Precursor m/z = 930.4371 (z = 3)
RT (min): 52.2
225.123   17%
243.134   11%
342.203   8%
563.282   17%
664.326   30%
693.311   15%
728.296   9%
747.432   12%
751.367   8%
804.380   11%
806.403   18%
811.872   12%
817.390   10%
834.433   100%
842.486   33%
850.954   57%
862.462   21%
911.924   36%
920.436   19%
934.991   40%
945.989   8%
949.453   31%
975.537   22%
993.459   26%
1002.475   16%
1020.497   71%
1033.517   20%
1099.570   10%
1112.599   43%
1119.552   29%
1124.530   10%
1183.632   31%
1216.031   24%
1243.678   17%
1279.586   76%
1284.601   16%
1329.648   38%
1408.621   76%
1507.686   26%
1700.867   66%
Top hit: (ac)-SLVNSNFYSIDVEC(cam)VADGITHNHR
ID confidence: 99%
PTMs: acetylation on the N-terminus and carbamidomethylation on C14 | Chemical formula: C119H181N35O41S | Calculated monoisotopic mass: 2788.2875 Da | Precursor mass error: +0.7 ppm | Protein: Exonuclease domain-containing protein (PPAR00522_LOCUS16732, A0A7S0YR66) | Neutral mass: 2788.289 Da | Order not fixed by the main ion series: S1-L2, N4-F7, S9-I10, G18-I19, H21-R24
Matched peaks:
225.123   17% [b2-H2O]
243.134   11% [b2]
342.203   8% [b3]
563.282   17% [y4]
664.326   30% [y5]
693.311   15% [?]
728.296   9% [?]
747.432   12% [?]
751.367   8% [?]
804.380   11% [b7]
806.403   18% [?]
811.872   12% [y14^2]
817.390   10% [y7-NH3]
834.433   100% [y7]
842.486   33% [?]
850.954   57% [?]
862.462   21% [?]
911.924   36% [y16^2]
920.436   19% [?]
934.991   40% [?]
945.989   8% [?]
949.453   31% [y8]
975.537   22% [?]
993.459   26% [y17^2]
1002.475   16% [y9-H2O]
1020.497   71% [y9]
1033.517   20% [?]
1099.570   10% [?]
1112.599   43% [?]
1119.552   29% [y10]
1124.530   10% [?]
1183.632   31% [?]
1216.031   24% [y21-NH3^2]
1243.678   17% [?]
1279.586   76% [y11]
1284.601   16% [?]
1329.648   38% [?]
1408.621   76% [y12]
1507.686   26% [y13]
1700.867   66% [?]

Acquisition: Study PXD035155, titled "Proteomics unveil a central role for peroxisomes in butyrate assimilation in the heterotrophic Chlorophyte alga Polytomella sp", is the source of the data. organism=Polytomella sp. SAG 198.80. Sample conditions: strain: SAG 198.80; material: cells; medium: HAP medium with acetate (1 gC/L); time: exponential growth phase. The peptides result from digestion with trypsin. Source instrument: Q Exactive HF.